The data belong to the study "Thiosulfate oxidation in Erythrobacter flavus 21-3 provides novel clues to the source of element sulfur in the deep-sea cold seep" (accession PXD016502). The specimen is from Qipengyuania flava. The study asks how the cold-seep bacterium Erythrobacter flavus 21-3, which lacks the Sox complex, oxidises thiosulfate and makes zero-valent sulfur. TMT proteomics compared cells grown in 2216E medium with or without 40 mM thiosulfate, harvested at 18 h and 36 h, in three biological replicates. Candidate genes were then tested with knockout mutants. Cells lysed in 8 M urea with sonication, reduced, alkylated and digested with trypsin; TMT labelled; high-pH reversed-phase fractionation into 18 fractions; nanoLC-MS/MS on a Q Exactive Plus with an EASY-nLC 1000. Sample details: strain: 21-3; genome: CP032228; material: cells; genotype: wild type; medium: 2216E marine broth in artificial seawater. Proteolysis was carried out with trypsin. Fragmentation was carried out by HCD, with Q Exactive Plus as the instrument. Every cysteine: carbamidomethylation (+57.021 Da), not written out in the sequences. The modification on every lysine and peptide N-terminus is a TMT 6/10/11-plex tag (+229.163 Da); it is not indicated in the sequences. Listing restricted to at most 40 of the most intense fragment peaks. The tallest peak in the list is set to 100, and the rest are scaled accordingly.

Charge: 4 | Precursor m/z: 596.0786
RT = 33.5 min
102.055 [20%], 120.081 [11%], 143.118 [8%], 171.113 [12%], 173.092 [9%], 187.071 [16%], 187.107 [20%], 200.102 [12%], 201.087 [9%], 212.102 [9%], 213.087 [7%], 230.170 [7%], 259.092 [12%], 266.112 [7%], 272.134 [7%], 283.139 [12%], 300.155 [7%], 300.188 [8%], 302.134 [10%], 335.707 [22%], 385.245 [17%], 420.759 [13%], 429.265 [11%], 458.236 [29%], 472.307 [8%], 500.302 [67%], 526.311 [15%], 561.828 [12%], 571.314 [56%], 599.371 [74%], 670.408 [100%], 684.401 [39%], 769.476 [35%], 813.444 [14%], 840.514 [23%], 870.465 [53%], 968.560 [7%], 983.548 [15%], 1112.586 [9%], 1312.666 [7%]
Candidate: AAGAVAVAQTAEELGELIRDPA 0.99
Formula: C100[13C]4H174N27[15N]O35 | Theoretical neutral mass: 2380.2801 Da | Error: +2.2 ppm | Matched intensity: 85% | Bonds covered: 17 of 21 | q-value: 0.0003 | Taxon: Qipengyuania flava
Annotation: 102.055 [E immonium], 143.118 [AV-28 internal], 171.113 [AV internal], 173.092 [TA internal], 187.071 [GE internal], 187.107 [y2], 200.102 [AQ internal], 201.087 [AE internal], 213.087 [DP internal], 230.170 [intact tag], 259.092 [EE internal], 272.134 [RD internal], 300.155 [ELG internal], 302.134 [y3], 429.265 [b3], 458.236 [y4], 472.307 [a4], 500.302 [b4], 571.314 [y5], 599.371 [b5], 670.408 [b6], 684.401 [y6], 769.476 [b7], 813.444 [y7], 840.514 [b8], 870.465 [y8], 968.560 [b9], 983.548 [y9], 1112.586 [y10], 1312.666 [y12]